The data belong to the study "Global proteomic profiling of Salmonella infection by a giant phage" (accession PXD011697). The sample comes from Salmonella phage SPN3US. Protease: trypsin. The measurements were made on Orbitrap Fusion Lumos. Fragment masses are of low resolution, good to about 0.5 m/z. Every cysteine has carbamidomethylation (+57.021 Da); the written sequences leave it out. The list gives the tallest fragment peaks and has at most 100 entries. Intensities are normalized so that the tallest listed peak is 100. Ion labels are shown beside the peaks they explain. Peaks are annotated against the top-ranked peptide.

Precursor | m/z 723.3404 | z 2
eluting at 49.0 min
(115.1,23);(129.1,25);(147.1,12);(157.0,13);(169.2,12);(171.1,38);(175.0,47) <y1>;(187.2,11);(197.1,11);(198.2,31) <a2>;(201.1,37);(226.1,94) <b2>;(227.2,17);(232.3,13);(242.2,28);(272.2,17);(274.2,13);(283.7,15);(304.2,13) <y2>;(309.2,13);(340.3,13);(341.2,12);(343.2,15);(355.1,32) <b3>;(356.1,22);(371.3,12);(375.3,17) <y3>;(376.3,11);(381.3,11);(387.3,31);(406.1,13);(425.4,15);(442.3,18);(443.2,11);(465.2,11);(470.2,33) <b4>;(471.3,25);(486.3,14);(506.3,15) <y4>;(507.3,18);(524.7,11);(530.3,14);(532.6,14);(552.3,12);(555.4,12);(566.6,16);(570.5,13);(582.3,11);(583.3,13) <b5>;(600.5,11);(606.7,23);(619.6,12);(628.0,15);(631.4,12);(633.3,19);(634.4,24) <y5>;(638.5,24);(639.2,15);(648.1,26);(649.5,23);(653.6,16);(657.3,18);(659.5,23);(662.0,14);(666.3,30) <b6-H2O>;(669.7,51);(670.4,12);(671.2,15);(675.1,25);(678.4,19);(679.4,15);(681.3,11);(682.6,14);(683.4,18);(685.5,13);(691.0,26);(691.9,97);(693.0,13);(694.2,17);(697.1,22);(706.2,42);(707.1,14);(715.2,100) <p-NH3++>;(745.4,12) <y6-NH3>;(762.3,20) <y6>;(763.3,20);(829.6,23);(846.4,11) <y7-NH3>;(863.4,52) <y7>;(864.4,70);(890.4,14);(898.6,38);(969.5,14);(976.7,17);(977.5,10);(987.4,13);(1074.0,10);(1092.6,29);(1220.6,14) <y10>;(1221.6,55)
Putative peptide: PQEDITQQMAER, 0.99
Chemical formula: C58H96N18O23S
Precursor error: +3.2 ppm
Matched intensity: 25%
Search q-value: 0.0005
Measured neutral mass: 1444.666 Da